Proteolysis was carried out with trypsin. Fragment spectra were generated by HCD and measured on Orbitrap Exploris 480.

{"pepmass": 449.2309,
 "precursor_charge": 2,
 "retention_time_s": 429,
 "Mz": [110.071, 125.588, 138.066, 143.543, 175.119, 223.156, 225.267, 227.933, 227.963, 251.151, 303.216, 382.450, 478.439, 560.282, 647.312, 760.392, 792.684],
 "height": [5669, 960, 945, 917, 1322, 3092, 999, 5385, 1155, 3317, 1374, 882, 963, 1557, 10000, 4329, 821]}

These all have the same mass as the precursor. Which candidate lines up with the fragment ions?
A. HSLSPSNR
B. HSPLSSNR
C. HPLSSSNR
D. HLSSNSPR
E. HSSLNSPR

HLSSNSPR, labeled D. Ion matches (b and y): 3 for A, 2 for B, 2 for C, 5 for D and 2 for E.

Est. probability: 0.98
Peak identities: y1 175.119 | y5 560.282 | y6 647.312 | y7 760.392 | b2 251.151 | a2 223.156 | Imm-H 110.071